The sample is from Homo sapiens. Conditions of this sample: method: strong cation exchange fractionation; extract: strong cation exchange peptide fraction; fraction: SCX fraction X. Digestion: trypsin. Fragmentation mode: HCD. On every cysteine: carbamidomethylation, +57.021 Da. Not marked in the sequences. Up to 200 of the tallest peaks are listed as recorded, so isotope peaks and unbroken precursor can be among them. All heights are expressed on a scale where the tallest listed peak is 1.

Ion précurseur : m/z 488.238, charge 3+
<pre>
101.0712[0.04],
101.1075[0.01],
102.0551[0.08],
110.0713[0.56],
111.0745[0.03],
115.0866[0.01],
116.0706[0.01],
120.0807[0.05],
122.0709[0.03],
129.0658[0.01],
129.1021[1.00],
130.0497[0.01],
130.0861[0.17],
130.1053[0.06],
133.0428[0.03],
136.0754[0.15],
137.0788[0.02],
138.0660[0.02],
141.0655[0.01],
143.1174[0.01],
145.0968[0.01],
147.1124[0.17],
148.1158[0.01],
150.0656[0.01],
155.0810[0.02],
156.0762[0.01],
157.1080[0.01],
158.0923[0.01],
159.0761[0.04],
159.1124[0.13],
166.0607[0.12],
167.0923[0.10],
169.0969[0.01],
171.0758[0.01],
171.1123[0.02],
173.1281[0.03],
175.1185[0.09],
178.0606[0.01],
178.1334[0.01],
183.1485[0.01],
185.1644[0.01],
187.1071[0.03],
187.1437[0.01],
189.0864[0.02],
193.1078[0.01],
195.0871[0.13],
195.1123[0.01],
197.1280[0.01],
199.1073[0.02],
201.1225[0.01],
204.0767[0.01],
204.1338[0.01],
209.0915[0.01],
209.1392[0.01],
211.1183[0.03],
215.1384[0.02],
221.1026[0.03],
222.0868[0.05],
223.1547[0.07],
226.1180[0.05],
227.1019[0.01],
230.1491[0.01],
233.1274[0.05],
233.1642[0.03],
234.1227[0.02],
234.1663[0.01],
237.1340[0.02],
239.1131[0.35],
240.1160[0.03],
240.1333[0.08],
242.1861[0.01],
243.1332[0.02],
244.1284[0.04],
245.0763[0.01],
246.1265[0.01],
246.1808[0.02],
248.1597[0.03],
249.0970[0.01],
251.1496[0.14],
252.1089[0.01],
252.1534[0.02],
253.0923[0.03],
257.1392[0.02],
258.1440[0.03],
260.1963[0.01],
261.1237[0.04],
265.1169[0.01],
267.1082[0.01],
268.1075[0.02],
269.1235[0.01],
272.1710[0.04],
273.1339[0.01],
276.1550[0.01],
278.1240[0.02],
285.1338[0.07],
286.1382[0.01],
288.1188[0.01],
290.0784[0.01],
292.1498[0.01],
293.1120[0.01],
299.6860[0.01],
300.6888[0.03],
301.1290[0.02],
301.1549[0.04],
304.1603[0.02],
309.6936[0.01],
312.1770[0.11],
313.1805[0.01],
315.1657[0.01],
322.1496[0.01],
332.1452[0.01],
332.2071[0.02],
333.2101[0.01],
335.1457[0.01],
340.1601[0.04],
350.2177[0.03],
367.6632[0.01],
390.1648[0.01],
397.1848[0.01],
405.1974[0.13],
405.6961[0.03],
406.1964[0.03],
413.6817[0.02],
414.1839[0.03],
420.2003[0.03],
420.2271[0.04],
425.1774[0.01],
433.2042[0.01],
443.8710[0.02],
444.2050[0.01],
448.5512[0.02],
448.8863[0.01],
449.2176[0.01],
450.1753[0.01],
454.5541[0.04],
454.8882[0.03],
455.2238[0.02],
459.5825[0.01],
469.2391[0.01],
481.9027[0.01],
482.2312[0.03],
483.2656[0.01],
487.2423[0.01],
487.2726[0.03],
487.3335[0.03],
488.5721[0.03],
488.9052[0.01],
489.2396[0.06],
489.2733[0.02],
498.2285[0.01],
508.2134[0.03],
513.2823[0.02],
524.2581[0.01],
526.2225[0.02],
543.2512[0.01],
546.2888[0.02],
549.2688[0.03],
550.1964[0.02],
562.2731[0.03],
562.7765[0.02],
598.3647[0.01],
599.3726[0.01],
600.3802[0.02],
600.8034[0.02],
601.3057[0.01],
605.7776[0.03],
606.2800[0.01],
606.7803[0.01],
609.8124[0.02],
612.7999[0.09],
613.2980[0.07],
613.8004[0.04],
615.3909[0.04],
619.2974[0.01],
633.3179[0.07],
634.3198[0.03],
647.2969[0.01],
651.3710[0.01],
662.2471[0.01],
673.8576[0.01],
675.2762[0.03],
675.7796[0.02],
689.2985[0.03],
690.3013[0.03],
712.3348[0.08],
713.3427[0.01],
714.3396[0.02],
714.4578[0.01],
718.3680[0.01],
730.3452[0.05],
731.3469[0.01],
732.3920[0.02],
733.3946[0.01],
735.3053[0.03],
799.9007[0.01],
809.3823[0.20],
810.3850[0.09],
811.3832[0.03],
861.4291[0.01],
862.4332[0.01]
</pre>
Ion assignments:
129.1021  y1-H2O
110.0713  imm(H)
239.1131  b2
809.3823  y6
130.0861  y1-NH3
147.1124  y1
136.0754  imm(Y)
405.1974  y6^2
612.7999  y10^2
810.3850  y6 13C
102.0551  imm(E)
712.3348  y5
613.2980  y10^2 13C
130.1053  y1-H2O 13C
454.5541  y11^3
420.2271  y3
613.8004  y10^2 13C2
340.1601  b3
405.6961  y6^2 13C
221.1026  b2-H2O
211.1183  a2
549.2688  y4
133.0428  imm(C(cam))
562.2731  y9^2
508.2134  b5-H2O
406.1964  y6^2 13C2
240.1160  b2 13C
454.8882  y11^3 13C
111.0745  imm(H) 13C
811.3832  y6 13C2
482.2312  parent-H2O^3
455.2238  y11^3 13C2
137.0788  imm(Y) 13C
526.2225  b5
550.1964  int(PYEC)
562.7765  y9^2 13C
713.3427  y5 13C
148.1158  y1 13C
390.1648  int(PYE)
469.2391  y7^2
498.2285  a5
101.1075  imm(K)
260.1963  y2
397.1848  b4
425.1774  int(HTGE)
242.1861  y2-H2O
315.1657  int(GEK)
288.1188  int(TGE)
322.1496  b3-H2O
Candidate sequences:
1. THTGEKPYECIK (near certain)
Elemental formula: C63H99N17O21S; Calculated monoisotopic mass: 1461.6922 Da; Intensity explained: 52%; Backbone bonds with an ion: 11 of 11; Taxon: Homo sapiens; Precursor neutral mass: 1461.692 Da; Residues whose order the peaks leave open: none